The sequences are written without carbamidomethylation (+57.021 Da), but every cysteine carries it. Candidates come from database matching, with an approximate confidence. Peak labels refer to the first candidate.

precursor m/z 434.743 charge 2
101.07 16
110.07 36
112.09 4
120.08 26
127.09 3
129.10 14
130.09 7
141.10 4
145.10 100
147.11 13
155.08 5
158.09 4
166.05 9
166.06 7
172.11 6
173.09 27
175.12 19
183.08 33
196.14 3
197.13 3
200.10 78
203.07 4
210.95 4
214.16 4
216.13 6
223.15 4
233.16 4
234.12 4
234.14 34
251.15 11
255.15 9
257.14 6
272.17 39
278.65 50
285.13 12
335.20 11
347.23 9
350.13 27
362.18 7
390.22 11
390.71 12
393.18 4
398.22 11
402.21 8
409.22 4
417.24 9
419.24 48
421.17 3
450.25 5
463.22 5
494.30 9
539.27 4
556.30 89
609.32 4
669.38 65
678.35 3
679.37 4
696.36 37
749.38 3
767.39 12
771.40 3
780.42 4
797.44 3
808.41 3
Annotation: {"immonium Q": 101.07, "immonium H": 110.07, "immonium R-NH3": 112.09, "immonium F": 120.08, "y1-NH3": 158.09, "a2": 172.11, "y1": 175.12, "b2-NH3": 183.08, "b2": 200.10, "internal-IH-CO": 223.15, "internal-IH": 251.15, "y2-NH3": 255.15, "internal-HF-CO": 257.14, "y2": 272.17, "y4 2+": 278.65, "internal-HF": 285.13, "y5 2+": 335.20, "y6-NH3 2+": 390.71, "internal-IHF": 398.22, "y3-NH3": 402.21, "y3": 419.24, "b4": 450.25, "y4-NH3": 539.27, "y4": 556.30, "y5": 669.38, "y6-NH3": 780.42, "y6": 797.44}
Candidate: AQIHFPR - 99%
Modified residues: none | Elemental formula: C40H61N13O9 | Explained intensity: 60% | Backbone bonds with an ion: 6 of 6 | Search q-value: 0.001 | Cleavage: one end was not made by the enzyme | Order not shown by the fragments: none

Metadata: Biological source: Mus musculus. Recorded for this sample: material: blood plasma. Digest: trypsin. The experiment used HCD for fragmentation.